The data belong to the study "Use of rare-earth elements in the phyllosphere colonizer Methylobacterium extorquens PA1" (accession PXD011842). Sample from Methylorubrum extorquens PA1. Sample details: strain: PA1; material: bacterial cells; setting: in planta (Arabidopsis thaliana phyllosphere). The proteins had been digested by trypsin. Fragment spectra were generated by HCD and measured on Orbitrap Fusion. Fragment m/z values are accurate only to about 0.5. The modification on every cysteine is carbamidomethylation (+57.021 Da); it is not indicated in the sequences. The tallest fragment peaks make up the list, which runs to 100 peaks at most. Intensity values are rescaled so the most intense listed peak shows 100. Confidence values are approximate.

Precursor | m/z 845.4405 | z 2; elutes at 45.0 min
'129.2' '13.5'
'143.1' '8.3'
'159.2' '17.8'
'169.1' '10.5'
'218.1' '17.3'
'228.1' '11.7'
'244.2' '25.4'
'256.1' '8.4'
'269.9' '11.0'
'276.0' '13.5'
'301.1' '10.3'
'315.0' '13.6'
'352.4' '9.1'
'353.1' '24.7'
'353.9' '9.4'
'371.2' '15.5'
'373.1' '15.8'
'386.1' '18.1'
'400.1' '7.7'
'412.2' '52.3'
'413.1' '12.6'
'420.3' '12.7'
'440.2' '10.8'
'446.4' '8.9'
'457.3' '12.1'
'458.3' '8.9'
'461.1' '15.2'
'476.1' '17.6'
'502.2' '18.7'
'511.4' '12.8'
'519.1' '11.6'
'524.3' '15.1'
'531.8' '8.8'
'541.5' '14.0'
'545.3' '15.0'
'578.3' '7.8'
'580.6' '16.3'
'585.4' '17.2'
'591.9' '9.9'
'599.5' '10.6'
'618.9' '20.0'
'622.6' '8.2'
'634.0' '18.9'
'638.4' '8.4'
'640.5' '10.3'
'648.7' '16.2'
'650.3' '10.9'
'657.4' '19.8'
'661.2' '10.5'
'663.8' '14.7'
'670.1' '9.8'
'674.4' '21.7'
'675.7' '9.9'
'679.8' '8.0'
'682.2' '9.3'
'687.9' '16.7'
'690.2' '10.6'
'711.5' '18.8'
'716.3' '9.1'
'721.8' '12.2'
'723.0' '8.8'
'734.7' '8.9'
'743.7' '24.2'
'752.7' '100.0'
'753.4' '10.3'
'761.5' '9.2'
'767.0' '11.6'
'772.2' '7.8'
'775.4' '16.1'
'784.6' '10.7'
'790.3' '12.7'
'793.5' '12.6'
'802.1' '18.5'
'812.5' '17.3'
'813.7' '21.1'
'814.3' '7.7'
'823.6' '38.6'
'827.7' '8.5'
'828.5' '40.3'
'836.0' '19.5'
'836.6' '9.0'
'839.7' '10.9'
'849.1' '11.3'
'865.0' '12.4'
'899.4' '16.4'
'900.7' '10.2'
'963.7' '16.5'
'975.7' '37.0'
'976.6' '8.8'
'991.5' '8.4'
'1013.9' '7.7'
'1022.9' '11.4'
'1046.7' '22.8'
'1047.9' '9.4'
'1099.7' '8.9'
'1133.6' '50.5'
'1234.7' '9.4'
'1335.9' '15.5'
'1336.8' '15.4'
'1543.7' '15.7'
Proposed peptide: SVPATTSAYTAVEPAPK
Estimated probability: 99%
PTMs: none | Precursor error: +2.6 ppm | Cleavages seen: 14 of 16 | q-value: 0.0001
Interpreted peaks: 129.2 -> y1-H2O, 159.2 -> a2, 169.1 -> b2-H2O, 244.2 -> y2, 256.1 -> a3, 412.2 -> y4, 413.1 -> y4 M+1, 541.5 -> y5, 640.5 -> y6, 711.5 -> y7, 752.7 -> y15^2, 802.1 -> y16^2, 812.5 -> y8, 836.6 -> p-H2O^2, 975.7 -> y9, 976.6 -> y9 M+1, 1046.7 -> y10, 1133.6 -> y11, 1234.7 -> y12, 1335.9 -> y13, 1336.8 -> y13 M+1, 1543.7 -> b16